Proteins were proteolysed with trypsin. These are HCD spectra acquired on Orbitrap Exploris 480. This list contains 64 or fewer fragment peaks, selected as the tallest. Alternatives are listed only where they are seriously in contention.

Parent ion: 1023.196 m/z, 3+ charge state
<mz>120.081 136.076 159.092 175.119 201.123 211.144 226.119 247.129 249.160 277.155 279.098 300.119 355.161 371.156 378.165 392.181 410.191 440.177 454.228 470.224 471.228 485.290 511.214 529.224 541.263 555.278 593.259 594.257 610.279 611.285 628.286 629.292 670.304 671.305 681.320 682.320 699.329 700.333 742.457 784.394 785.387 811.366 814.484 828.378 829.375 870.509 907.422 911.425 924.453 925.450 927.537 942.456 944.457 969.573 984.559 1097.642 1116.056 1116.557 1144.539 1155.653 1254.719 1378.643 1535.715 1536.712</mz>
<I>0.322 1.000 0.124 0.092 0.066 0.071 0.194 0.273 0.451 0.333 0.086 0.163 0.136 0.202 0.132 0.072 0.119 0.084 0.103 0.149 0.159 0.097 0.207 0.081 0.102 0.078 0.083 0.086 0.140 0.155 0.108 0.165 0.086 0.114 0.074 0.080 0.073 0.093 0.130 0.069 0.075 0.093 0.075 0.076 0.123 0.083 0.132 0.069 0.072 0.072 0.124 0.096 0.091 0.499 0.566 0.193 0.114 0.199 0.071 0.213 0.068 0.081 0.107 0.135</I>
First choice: INNWE[+14.0157]TGLTNDDLEAIVWPGLNGVTLAK - very low
Neutral mass: 3066.566 Da
Marked peaks:
  159.092 imm W
  201.123 y(2)-17
  485.290 y(10)^2+
  671.305 b(5)
  811.366 b(7)-18
  829.375 b(7)
  924.453 b(8)-18
  925.450 b(8)-17
  942.456 b(8)
  969.573 y(10)
  1155.653 y(11)
  1254.719 y(12)